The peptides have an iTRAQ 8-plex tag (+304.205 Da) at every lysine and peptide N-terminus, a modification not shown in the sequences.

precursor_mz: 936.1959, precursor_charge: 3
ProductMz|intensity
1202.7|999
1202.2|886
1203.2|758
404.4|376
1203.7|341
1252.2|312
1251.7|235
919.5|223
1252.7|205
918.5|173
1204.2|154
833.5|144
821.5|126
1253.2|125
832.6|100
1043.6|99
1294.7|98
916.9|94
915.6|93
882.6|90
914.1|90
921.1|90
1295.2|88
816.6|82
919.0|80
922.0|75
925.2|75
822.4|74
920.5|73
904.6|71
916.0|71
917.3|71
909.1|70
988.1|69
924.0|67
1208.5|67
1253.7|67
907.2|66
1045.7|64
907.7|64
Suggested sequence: VPEEEKETNVQVLMVLGAGR
Probability: 90%
PTMs: only the fixed ones; Elemental formula: C108[13C]14H208N32[15N]2O38S; Monoisotopic mass: 2805.5520 Da; Precursor mass error: +4.9 ppm; Intensity explained: 23%; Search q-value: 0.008; Neutral mass: 2805.566 Da
Assignments:
1202.2,y_19²⁺
404.4,b_1
1043.6,y_10
915.6,y_9
882.6,b_10²⁺
816.6,y_8

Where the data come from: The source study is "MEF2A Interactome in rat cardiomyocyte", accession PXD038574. Sample origin: Rattus norvegicus. The sample: strain: Sprague Dawley; material: primary neonatal cardiomyocytes; treatment: anti-Flag immunoprecipitation; medium: DMEM/F12 with 10% fetal bovine serum; mixed conditions: 3 Flag-MEF2A transfected and 3 non-transfected control IPs. Proteolysis was carried out with trypsin. Instrument and fragmentation method: Orbitrap Fusion, CID. Fragment masses are of low resolution, good to about 0.5 m/z.